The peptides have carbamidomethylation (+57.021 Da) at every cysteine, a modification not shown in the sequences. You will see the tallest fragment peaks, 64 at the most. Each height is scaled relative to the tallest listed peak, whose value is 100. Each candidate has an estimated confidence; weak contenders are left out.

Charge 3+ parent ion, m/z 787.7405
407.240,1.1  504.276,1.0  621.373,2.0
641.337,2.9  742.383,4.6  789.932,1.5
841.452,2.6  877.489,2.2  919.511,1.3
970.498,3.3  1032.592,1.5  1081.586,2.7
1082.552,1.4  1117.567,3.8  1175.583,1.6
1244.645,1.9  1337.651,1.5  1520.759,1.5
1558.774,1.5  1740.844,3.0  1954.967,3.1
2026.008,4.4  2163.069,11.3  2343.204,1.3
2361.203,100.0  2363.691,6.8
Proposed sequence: VVHAK[hydroxyisobutyryl]GAGAFGYFEVTHDITR (confidence 0.90)
Formula: C108H161N29O31 | Precursor mass error: +3.5 ppm | Intensity explained: 90% | Cleavages seen: 13 of 20 | Observed mass: 2360.200 Da | Order taken from the database: G6-A9, D18-R21
Ions assigned: parent 2361.203 | y_19 2163.069 | y_6 742.383 | y_18 2026.008 | y_9 1117.567 | y_8 970.498 | y_17 1954.967 | y_16 1740.844 | y_5 641.337 | b_11 1081.586 | y_7 841.452 | b_9 877.489 | b_5 621.373 | b_12 1244.645 | b_14 1520.759 | y_11 1337.651 | b_4 407.240 | y_4 504.276

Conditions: Taxonomy: Mus musculus. The sample: material: kidney. The peptides result from digestion with trypsin. Spectra were acquired on timsTOF Pro. Note that fragments of known charge are reported as if singly charged.